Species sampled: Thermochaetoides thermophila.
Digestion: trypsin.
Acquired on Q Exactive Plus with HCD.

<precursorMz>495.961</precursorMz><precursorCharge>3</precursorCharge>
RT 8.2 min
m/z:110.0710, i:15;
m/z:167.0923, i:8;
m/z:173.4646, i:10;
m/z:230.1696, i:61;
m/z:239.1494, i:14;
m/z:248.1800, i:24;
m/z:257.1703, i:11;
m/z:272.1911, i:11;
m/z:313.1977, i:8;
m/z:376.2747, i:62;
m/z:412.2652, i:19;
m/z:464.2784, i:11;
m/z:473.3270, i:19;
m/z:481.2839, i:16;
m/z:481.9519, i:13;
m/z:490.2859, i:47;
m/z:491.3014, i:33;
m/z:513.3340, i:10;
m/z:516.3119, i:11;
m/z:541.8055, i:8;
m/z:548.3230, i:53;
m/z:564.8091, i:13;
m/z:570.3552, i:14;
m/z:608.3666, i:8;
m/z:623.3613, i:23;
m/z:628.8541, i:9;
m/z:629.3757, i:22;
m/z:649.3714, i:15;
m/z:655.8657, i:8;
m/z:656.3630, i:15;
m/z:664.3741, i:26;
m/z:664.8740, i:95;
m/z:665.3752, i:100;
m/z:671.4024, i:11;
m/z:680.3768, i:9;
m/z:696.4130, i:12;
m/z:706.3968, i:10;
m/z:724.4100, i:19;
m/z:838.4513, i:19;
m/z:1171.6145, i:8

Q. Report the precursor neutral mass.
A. Neutral mass: 1484.861 Da; formula: (m/z − 1.00728) × 3.

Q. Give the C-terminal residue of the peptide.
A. K, lysine.

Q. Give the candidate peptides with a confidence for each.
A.
1. [TMT6plex]-FRPGQTGHK[TMT6plex]	very high

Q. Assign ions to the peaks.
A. [(376.2747, "y1 +K[TMT6plex]"), (513.3340, "y2 +H"), (257.1703, "y2++"), (570.3552, "y3 +G"), (671.4024, "y4 +T"), (516.3119, "b2-NH3"), (490.2859, "precursor-NH3+++"), (110.0710, "immonium H"), (230.1696, "intact tag")]

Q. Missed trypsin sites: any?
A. There are none.

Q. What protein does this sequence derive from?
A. MYND-type domain-containing protein (CTHT_0018760, G0S2W8, Chaetomium thermophilum), residues 765 to 773.

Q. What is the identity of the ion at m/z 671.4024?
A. m/z 671.4024 is due to y4, that is, the last 4 residues (TGHK), charge 1+.

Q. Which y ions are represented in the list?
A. y1, y2, y3 and y4.